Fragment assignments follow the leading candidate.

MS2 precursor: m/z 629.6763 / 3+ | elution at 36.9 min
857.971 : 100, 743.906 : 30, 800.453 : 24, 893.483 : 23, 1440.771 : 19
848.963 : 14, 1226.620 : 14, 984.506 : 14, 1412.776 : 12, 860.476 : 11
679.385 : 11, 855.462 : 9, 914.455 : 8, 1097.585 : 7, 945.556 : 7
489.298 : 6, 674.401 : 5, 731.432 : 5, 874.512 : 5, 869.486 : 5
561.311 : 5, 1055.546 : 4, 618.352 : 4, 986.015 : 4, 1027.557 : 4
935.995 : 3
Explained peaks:
489.30 y(4)
618.35 y(5)
731.43 y(6)
860.48 y(7)
679.39 y(11)++
743.91 y(12)++
800.45 y(13)++
857.97 y(14)++
893.48 y(15)++
914.46 b(8)
1027.56 b(9)
848.96 y(14)-H2O++
Top candidate: TADIEDRLIELETLQK - 0.99
Mods: none; Molecular formula: C81H139N21O30; Mass error: +3.9 ppm; Matched intensity: 68%; Cleavages seen: 10 of 15; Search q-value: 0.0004

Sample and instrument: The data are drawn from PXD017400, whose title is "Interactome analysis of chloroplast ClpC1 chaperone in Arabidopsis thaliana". The sample material stems from Arabidopsis thaliana. Sample conditions: material: rosette leaf, StrepTactin affinity eluate. Digestion: trypsin. Instrument for these spectra: Q Exactive.